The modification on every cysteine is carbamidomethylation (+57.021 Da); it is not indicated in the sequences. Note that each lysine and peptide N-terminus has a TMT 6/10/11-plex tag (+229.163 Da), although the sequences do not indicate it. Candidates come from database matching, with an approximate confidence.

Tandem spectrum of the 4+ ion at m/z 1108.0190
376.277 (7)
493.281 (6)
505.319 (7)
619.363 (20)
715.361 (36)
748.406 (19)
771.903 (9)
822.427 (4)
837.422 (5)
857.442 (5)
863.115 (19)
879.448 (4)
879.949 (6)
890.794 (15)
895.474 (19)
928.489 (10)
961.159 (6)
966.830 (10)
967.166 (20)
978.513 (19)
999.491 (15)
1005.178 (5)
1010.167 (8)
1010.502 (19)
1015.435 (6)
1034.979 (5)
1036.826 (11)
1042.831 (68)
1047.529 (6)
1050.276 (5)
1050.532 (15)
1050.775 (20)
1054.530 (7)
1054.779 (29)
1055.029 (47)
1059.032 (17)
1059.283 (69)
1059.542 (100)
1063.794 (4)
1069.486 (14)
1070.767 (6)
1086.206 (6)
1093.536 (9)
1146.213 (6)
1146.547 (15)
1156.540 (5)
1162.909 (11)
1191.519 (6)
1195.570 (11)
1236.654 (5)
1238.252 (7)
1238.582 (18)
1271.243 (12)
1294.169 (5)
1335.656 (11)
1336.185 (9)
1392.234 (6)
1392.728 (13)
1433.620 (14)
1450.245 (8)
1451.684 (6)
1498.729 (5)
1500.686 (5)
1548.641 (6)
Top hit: VREIEESQNDITNVKEEDT[+79.9663]IDNQDT[+79.9663]FENEK
Assignment confidence: 99%
Monoisotopic mass: 4428.0503 Da; Explained intensity: 29%; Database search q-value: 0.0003; Protein match: Translation initiation factor eIF2B subunit epsilon (PF3D7_1213900, A0A144A0U7); Protein positions: 665-694; Taxon: Plasmodium falciparum
Fragment assignments:
ion	m/z
y1	376.277
b6^2	493.281
y2	505.319
y3	619.363
b10^2	715.361
y4	748.406
b11^2	771.903
b12^2	822.427
b18^3	863.115
b13^2	879.448
b13^2 13C	879.949
y5	895.474
y6-H3PO4	978.513
b21^3	999.491
y7-H3PO4	1093.536
y7	1191.519
b17^2	1236.654
b18^2	1294.169
b20-H3PO4^2	1392.234
b20-H3PO4^2 13C	1392.728
y9	1433.620
y20-H3PO4^2	1451.684
b21^2	1498.729
y20^2	1500.686
y10	1548.641

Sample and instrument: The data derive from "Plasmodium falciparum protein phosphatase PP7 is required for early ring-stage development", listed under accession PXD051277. Derived from Plasmodium falciparum 3D7. Recorded for this sample: strain: 3D7 DiCre PP7-HA:loxP; material: schizonts (saponin-lysed parasite pellet); medium: RPMI 1640 with Albumax II in human erythrocytes; extract: SMOAC phosphopeptide enrichment, basic reversed-phase fractionation; tmt channels: vehicle (DMSO) vs rapamycin-induced PP7 disruption, 5 each; fraction: fraction 4. Enzymatic digestion was performed using trypsin. Spectra were acquired by CID fragmentation; the instrument was Orbitrap Eclipse.